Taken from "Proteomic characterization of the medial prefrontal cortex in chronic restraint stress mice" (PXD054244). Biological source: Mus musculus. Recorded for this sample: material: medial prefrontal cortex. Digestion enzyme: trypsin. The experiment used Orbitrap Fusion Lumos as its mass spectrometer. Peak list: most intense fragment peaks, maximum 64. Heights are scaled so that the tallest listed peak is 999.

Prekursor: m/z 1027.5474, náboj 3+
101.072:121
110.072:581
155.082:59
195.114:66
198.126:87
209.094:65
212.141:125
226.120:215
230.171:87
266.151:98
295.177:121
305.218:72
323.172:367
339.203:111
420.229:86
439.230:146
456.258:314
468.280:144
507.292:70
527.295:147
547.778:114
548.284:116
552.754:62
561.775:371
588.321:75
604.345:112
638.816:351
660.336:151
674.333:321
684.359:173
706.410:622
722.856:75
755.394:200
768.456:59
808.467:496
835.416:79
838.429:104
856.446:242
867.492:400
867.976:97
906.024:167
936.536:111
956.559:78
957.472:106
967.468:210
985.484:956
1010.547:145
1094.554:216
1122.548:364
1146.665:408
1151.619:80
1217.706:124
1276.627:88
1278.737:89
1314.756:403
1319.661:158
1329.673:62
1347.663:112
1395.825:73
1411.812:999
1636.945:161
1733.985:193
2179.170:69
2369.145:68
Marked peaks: {"y4": 456.258, "y5": 527.295, "y8": 808.467, "y9": 936.536, "y11": 1146.665, "y12": 1217.706, "y13": 1314.756, "y14": 1411.812, "y14++": 706.410, "y16": 1636.945, "y17": 1733.985, "y17++": 867.492, "b1": 468.280, "b3": 684.359, "b4": 755.394, "b5": 856.446, "b6": 985.484, "b7": 1122.548, "b7++": 561.775, "b9": 1276.627, "b9++": 638.816, "b10": 1347.663, "b10++": 674.333, "b11++": 722.856, "b13++": 835.416, "y4-NH3": 439.230, "b5-H2O": 838.429, "b6-H2O": 967.468, "a7": 1094.554, "a10": 1319.661, "int PG": 155.082, "int PP": 195.114, "int PQ-CO": 198.126, "int PQ": 226.120, "int APP": 266.151, "int PPQ": 323.172, "int PLQ": 339.203, "int PPQP": 420.229, "int PAPLQ": 507.292, "int PGAPPQ": 548.284, "int PPQPPA": 588.321, "int PPAPLQ": 604.345, "immonium Q": 101.072, "immonium H": 110.072, "cleaved tag": 305.218}
Ranking:
#1 [+304.2071]-YSEATEHPGAPPQPPAPLQPALAPPSR (99%)
Mods: a TMTpro tag on the N-terminus; Matched intensity: 86%; Bonds covered: 17 of 26; Neutral mass: 3079.620 Da; Order not fixed by the main ion series: S2-E3, P8-G9, P12-Q13, P17-L18, P20-L22, P24-R27